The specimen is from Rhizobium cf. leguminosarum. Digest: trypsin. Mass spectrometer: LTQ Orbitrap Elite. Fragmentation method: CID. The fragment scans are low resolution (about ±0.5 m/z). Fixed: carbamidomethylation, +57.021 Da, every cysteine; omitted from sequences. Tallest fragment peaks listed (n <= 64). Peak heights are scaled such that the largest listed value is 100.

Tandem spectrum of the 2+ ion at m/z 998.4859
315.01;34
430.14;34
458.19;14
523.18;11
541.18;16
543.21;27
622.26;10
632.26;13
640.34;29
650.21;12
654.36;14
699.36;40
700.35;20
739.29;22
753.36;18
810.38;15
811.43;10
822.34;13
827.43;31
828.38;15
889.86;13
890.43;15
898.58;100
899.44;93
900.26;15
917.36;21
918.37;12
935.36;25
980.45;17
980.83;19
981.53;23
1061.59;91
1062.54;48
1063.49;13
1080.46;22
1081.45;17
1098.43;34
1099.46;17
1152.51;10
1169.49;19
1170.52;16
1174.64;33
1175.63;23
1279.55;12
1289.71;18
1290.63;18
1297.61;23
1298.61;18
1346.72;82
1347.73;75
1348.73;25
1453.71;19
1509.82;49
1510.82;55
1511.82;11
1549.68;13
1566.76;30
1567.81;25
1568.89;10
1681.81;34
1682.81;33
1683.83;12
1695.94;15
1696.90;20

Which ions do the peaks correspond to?
ion	m/z
y3	315.01
y4	430.14
y5	543.21
a6	622.26
b6-H2O	632.26
b6	650.21
y7	699.36
y7 isotope	700.35
b8	822.34
y8	827.43
y8 isotope	828.38
y9	898.58
b9-H2O	917.36
b9	935.36
y10	1061.59
y10 isotope	1062.54
b10-H2O	1080.46
b10	1098.43
b10 isotope	1099.46
b11-NH3	1152.51
b11	1169.49
b11 isotope	1170.52
y11	1174.64
y11 isotope	1175.63
b12-H2O	1279.55
y12	1289.71
y12 isotope	1290.63
b12	1297.61
b12 isotope	1298.61
y13	1346.72
y13 isotope	1347.73
b14	1453.71
y14	1509.82
y14 isotope	1510.82
b15-NH3	1549.68
b15	1566.76
b15 isotope	1567.81
b16	1681.81
b16 isotope	1682.81
y16	1695.94

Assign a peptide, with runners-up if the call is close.
AQTGEYGDLYAQGVIDPAK
Confidence: 99%

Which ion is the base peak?
Ion y9 is the peak at m/z 898.58: the last 9 residues (AQGVIDPAK), charge 1+.

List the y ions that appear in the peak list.
y3, y4, y5, y7, y8, y9, y10, y11, y12, y13, y14 and y16.

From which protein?
Chaperonin GroEL 2 (groEL2, Q9L691, Rhizobium leguminosarum), residues 481 to 499 (not unique: other genes encoding it, 3).

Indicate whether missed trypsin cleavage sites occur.
Zero missed sites.